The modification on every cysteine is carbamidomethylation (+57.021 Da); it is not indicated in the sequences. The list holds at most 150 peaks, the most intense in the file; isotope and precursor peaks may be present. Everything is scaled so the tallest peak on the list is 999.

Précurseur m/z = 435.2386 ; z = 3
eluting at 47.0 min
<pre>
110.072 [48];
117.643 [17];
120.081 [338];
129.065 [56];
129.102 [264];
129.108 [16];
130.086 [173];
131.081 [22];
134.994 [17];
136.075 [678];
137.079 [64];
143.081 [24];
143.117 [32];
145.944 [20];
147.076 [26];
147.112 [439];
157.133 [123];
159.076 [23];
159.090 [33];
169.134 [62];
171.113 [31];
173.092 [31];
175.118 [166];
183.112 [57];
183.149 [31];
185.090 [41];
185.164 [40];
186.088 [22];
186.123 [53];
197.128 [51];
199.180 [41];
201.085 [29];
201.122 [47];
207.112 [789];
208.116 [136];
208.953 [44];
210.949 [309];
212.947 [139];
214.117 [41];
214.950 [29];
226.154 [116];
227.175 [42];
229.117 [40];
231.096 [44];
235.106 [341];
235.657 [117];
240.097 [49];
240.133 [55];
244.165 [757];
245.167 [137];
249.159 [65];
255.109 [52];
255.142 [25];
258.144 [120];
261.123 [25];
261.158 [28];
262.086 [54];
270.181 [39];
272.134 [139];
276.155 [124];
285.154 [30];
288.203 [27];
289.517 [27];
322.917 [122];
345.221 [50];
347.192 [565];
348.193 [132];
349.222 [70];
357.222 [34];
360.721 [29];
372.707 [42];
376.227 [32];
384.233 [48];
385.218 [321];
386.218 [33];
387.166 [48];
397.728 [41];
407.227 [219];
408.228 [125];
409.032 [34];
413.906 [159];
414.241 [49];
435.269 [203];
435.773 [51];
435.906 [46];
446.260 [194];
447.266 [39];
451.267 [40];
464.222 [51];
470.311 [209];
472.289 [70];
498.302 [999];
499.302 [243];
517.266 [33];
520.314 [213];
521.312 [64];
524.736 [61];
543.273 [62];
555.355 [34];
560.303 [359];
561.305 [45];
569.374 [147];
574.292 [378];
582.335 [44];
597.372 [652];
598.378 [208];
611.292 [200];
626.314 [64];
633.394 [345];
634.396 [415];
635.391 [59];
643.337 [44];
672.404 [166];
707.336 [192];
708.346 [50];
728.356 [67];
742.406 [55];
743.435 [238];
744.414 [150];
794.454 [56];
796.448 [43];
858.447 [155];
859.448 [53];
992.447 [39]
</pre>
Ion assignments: 147.11 y1+, 276.16 y2+, 347.19 y3+, 446.26 y4+, 560.30 y5+, 707.34 y6+, 272.13 b2+, 385.22 b3+, 498.30 b4+, 597.37 b5+, 372.71 b6++, 858.45 b7+, 129.10 y1-H2O+, 130.09 y1-NH3+, 258.14 y2-H2O+, 543.27 y5-NH3+, 643.34 y6-CH4SO+, 742.41 y7-CH4SO+, 255.11 b2-NH3+, 794.45 b7-CH4SO+, 357.22 a3+, 569.37 a5+, 413.91 parent-CH4SO+++, 285.15 internal NVA, 348.19 y3+ isotope, 386.22 b3+ isotope, 414.24 parent-CH4SO+++ isotope, 447.27 y4+ isotope, 499.30 b4+ isotope, 561.31 y5+ isotope, 598.38 b5+ isotope, 708.35 y6+ isotope, 859.45 b7+ isotope
Top hit: DRLIVM(ox)NVAEK
Probability correct: 0.99
Modified residues: oxidation on M6
Elemental formula: C55H98N16O18S
Precursor error: -2.0 ppm
Share of listed intensity explained: 39%
Cleavages seen: 9 of 10
Protein match: Interleukin-1 receptor type 1 (IL1R1, P14778)
Order taken from the database: D1-R2

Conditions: Sample: Homo sapiens. The digest was prepared with trypsin. For these spectra the fragmentation method was HCD.